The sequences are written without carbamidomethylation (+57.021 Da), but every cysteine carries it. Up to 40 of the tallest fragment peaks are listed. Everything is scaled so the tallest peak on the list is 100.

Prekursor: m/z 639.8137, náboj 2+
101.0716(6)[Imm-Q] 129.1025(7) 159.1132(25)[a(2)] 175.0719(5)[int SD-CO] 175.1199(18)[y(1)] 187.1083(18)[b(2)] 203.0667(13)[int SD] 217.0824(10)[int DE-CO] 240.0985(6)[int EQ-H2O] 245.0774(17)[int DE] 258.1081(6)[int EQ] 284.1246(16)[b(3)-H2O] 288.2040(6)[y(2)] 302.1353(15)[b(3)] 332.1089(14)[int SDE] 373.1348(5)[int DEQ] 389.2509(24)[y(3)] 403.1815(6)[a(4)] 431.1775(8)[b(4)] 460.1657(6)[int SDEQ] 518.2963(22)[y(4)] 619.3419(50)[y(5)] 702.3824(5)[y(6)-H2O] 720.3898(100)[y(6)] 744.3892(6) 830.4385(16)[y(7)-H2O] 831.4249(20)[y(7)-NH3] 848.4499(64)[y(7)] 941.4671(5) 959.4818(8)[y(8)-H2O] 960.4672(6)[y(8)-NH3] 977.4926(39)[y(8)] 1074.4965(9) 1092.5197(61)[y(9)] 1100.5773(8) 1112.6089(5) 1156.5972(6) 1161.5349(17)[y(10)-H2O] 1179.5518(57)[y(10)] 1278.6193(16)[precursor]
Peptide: VSDEQTTETIR - 99%
Mods: none
Formula: C51H87N15O23
Calculated monoisotopic mass: 1277.6099 Da
Share of listed intensity explained: 94%
Bond coverage: 10 of 10
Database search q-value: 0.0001
Order not shown by the fragments: none

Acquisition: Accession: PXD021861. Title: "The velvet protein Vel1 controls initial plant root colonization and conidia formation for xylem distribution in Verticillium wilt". The sample material stems from Verticillium dahliae JR2. Sample details: strain: JR2; material: mycelium; medium: potato dextrose medium; time: 72 h growth; extract: GFP-Trap affinity pull-down. The sample was digested using trypsin. What were the spectra measured on? Q Exactive HF. Processing: isotope clusters collapsed and converted to charge 1; other peaks left as measured.